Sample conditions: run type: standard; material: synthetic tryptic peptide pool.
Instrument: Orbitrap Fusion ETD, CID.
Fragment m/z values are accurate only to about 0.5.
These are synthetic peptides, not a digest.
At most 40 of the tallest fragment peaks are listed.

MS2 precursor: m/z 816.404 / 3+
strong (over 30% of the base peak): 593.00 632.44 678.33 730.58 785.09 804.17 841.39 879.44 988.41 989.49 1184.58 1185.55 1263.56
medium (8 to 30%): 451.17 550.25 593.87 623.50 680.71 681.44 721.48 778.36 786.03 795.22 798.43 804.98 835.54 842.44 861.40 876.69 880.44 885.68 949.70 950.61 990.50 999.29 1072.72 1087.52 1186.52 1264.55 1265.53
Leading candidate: PSETHILTPASEPVFYQVM(ox)ER - very high
Molecular formula: C109H167N27O35S | Calculated mass: 2446.1839 Da | Explained intensity: 87% | Measured neutral mass: 2446.190 Da | Specificity: one end was not made by the enzyme
Assignments: 451.17 [y3] | 550.25 [y4] | 678.33 [y5] | 841.39 [y6] | 988.41 [y7] | 1087.52 [y8] | 1184.58 [y9] | 593.00 [y9++] | 785.09 [y13++] | 835.54 [y14++] | 778.36 [b7] | 879.44 [b8] | 1263.56 [b12] | 632.44 [b12++] | 680.71 [b13++] | 730.58 [b14++] | 804.17 [b15++] | 885.68 [b16++] | 949.70 [b17++] | 999.29 [b18++] | 1072.72 [b19++] | 861.40 [b8-H2O] | 623.50 [b12-H2O++] | 721.48 [b14-H2O++] | 876.69 [b16-H2O++] | 842.44 [y6 isotope] | 880.44 [b8 isotope] | 989.49 [y7 isotope] | 1185.55 [y9 isotope] | 1264.55 [b12 isotope]